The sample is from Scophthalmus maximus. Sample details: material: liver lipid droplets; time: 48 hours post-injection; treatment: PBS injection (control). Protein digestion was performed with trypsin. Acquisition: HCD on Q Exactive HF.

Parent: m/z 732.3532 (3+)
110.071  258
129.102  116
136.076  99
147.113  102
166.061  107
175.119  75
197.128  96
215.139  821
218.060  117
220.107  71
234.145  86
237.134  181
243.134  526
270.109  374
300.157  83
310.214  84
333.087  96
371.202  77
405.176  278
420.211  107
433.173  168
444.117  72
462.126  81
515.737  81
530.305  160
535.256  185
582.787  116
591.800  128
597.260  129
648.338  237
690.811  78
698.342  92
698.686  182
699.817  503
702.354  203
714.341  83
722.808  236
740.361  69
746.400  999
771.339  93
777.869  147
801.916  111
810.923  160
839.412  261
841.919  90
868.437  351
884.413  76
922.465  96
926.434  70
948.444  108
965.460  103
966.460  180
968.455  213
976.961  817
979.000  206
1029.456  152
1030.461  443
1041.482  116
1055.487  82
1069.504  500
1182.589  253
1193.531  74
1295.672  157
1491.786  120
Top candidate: LEGC[Carbamidomethyl]DEPVLITEHGDLGQGR
Confidence in the match: high, 99%
Alternative assignments: -
Modifications: carbamidomethylation on C4
Chemical formula: C91H147N27O34S
Monoisotopic mass: 2194.0324 Da
Explained intensity: 60%
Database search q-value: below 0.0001
Observed mass: 2194.038 Da
Order not fixed by the main ion series: P7-V8, G14-D15, L16-G19
Fragment ions: 110.071 (H immonium), 175.119 (y1), 197.128 (internal PV), 215.139 (a2), 218.060 (internal GC[Carbamidomethyl]), 243.134 (b2), 300.157 (b3), 310.214 (internal PVL), 333.087 (internal GC[Carbamidomethyl]D), 420.211 (y8^2+), 462.126 (internal EGC[Carbamidomethyl]D), 530.305 (y5), 535.256 (y10^2+), 582.787 (y11-18^2+), 591.800 (y11^2+), 648.338 (y12^2+), 702.354 (y7), 746.400 (y14^2+), 801.916 (y15-18^2+), 810.923 (y15^2+), 839.412 (y8), 868.437 (y16^2+), 948.444 (y17^2+), 968.455 (y9), 976.961 (y18^2+), 1041.482 (y19^2+), 1069.504 (y10), 1182.589 (y11), 1295.672 (y12), 1491.786 (y14)